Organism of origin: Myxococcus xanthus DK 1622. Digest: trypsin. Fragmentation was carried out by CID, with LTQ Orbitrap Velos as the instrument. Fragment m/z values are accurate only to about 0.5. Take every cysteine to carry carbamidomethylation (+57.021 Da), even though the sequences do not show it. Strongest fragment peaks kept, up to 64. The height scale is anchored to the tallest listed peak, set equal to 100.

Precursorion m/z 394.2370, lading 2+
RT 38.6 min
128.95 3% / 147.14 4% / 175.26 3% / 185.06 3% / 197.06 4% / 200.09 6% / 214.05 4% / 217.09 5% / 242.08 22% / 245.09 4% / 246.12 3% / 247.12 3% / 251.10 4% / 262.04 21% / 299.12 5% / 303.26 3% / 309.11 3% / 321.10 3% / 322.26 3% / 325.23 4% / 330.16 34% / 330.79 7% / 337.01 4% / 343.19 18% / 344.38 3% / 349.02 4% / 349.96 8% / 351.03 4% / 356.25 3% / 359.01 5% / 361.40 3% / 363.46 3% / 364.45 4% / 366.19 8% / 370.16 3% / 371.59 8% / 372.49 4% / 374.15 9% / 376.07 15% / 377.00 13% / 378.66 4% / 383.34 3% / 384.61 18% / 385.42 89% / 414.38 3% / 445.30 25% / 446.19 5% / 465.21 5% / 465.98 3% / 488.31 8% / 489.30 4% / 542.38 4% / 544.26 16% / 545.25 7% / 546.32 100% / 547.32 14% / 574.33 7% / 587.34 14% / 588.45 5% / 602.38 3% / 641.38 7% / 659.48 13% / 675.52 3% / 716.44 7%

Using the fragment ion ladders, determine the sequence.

At charge 2+, a precursor m/z of 394.2370 gives a neutral mass of 786.459 Da.

With water plus a proton (19.018) as the starting point, the y ladder from the C-terminus reads:
y1 147.14: +128.12 = K/Q
y3 374.15: +227.01 = a gap consistent with A + R, or K/Q + V, or L/I + N
y4 445.30: +71.15 = A
y5 546.32: +101.02 = T
y6 659.48: +113.16 = L/I
y7 716.44: +56.96 = G
Difference between MH+ and the last y ion: 71.03 = A

b series from the N-terminal end, starting value H+ (1.007):
b ion 242.08: +241.07 = a gap consistent with K/Q + L/I
b ion 343.19: +101.11 = T
b ion 414.38: +71.19 = A
b ion 542.38: +128.00 = K/Q
Remainder from the last b ion to MH+ minus water: 227.08 = a gap consistent with A + R, or K/Q + V, or L/I + N

Across the two ladders, b 542.38 to the complement of y 147.14: 98.95 = V

The spectrum matches AGITAQVK, whose calculated mass is 786.460 Da. Caveat: nothing in these steps tells L from I or K from Q.

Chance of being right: 0.99
Ion assignments:
147.14 y1
242.08 b3
325.23 b4-H2O
330.16 y6²⁺
343.19 b4
356.25 y3-H2O
374.15 y3
385.42 precursor-H2O²⁺
414.38 b5
445.30 y4
446.19 y4 iso1
542.38 b6
546.32 y5
547.32 y5 iso1
659.48 y6
716.44 y7